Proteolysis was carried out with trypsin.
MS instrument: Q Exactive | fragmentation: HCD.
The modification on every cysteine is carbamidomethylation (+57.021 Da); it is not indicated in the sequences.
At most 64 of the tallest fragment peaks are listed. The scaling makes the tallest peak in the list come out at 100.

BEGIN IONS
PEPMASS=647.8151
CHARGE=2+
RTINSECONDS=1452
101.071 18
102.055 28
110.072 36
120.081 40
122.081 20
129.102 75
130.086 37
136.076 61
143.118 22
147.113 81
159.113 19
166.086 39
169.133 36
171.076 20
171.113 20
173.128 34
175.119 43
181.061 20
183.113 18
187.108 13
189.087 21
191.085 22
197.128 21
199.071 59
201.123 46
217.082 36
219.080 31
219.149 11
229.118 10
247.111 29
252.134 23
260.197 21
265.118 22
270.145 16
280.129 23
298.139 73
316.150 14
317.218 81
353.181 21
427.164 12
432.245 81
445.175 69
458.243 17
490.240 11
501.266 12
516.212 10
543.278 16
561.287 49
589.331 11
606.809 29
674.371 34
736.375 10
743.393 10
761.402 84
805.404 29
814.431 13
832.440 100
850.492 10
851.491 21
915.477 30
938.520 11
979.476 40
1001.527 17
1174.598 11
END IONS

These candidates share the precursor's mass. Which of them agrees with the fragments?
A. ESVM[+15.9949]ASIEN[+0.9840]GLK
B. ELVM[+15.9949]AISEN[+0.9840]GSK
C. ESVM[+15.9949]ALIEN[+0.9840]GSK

A, which is ESVM[+15.9949]ASIEN[+0.9840]GLK.

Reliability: 99%
Peak identities: 147.113 is y1; 260.197 is y2; 317.218 is y3; 432.245 is y4; 561.287 is y5; 674.371 is y6; 761.402 is y7; 832.440 is y8; 979.476 is y9; 490.240 is y9++; 217.082 is b2; 316.150 is b3; 129.102 is y1-H2O; 130.086 is y1-NH3; 543.278 is y5-H2O; 743.393 is y7-H2O; 814.431 is y8-H2O; 915.477 is y9-CH4SO; 458.243 is y9-CH4SO++; 199.071 is b2-H2O; 298.139 is b3-H2O; 445.175 is b4-H2O; 516.212 is b5-H2O; 102.055 is a1; 189.087 is a2; 143.118 is GL-CO internal; 159.113 is SV-CO internal; 171.113 is GL internal; 173.128 is SI-CO internal; 183.113 is SI-H2O internal; 187.108 is SV internal; 191.085 is M[+15.9949]A-CO internal; 201.123 is SI internal; 219.080 is M[+15.9949]A internal; 247.111 is VM[+15.9949] internal